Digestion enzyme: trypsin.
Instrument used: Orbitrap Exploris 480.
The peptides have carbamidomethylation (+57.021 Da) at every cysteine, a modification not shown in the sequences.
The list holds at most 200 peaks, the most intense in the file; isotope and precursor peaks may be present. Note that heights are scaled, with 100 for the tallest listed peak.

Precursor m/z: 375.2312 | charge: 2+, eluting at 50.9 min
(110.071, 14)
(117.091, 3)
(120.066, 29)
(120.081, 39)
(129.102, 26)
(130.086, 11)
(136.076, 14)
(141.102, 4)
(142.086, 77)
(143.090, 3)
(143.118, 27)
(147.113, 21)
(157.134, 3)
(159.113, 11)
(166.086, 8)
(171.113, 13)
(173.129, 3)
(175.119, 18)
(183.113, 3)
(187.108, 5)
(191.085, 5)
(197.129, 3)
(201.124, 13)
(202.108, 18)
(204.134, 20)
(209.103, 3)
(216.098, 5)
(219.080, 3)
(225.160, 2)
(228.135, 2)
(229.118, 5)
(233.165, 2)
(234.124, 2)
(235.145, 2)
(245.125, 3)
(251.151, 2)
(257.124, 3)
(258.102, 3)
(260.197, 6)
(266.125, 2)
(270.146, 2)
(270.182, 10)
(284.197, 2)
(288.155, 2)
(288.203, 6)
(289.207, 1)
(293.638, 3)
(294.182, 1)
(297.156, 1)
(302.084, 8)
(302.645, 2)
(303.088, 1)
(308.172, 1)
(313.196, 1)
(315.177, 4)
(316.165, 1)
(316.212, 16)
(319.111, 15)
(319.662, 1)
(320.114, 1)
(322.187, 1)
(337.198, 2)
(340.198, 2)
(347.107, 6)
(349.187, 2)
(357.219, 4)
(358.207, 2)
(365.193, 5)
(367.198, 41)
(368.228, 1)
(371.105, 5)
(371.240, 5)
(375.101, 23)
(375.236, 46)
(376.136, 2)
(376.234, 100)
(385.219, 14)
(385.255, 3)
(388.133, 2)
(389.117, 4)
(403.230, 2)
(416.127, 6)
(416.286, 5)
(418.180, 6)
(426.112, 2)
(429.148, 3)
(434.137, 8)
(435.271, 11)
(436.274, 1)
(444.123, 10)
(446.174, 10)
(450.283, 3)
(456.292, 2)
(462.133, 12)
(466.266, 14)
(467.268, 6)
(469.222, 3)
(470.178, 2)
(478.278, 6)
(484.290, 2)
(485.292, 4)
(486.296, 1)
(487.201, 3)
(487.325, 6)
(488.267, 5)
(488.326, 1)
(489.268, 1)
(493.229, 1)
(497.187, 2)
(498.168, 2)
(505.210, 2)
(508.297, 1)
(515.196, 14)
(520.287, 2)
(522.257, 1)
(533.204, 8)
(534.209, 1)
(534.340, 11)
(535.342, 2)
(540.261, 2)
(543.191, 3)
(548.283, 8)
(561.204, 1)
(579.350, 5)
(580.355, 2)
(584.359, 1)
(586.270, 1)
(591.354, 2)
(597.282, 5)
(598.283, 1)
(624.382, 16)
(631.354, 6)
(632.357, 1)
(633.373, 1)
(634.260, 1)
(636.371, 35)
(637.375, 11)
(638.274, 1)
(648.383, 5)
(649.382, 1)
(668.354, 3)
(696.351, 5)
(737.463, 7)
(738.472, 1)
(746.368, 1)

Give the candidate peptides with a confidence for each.
LGLVYGK, 0.99

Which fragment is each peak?
129.10 is y1-H2O | 130.09 is y1-NH3 | 136.08 is imm(Y) | 143.12 is a2 | 147.11 is y1 | 171.11 is b2 | 187.11 is y2-NH3 | 204.13 is y2 | 270.18 is internal GLV | 284.20 is b3 | 349.19 is y3-H2O | 367.20 is y3 | 466.27 is y4 | 467.27 is y4 isotope | 579.35 is y5 | 580.36 is y5 isotope | 636.37 is y6 | 637.38 is y6 isotope

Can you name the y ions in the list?
y1, y2, y3, y4, y5 and y6.

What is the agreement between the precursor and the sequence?
Theoretical m/z 375.2314; mass error -0.6 ppm.

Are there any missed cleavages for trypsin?
Count: 0.